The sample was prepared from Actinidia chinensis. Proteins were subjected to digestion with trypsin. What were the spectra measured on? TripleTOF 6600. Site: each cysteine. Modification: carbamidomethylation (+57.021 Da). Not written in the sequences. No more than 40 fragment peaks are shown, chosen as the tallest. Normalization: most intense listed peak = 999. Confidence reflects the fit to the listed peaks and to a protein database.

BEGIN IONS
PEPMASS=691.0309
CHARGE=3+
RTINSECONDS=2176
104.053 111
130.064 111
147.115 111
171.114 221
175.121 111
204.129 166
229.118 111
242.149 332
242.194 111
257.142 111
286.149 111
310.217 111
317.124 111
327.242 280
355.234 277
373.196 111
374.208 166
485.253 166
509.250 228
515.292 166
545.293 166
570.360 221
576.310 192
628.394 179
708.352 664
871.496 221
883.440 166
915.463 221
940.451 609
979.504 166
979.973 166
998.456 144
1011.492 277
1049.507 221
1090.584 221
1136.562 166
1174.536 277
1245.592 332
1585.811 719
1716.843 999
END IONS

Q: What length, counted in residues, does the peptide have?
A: 20 residues.

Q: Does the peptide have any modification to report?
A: No, there is none to report.

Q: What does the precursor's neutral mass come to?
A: The calculation (m/z − 1.00728) × 3 returns 2070.071 Da.

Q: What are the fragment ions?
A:
175.121,y1
883.440,y7
940.451,y8
1011.492,y9
1174.536,y10
1245.592,y11
708.352,y13^2
1585.811,y15
1716.843,y16
915.463,y17^2
979.504,y19^2
171.114,b2
242.149,b3
355.234,b4
104.053,imm M

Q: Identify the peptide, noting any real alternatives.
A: IGAIMGLGLAYAGSHNEQIR (confidence 99%)

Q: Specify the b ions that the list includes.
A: b2, b3 and b4.

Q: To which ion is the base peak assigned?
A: The ion y16 gives the peak at m/z 1716.843; it corresponds to the last 16 residues (MGLGLAYAGSHNEQIR), charge 1+.

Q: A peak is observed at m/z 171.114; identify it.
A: m/z 171.114 is assigned as b2, that is, the first 2 residues (IG), charge 1+.

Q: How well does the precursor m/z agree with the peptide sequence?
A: Since the calculated m/z is 691.0300, the error works out to +1.4 ppm.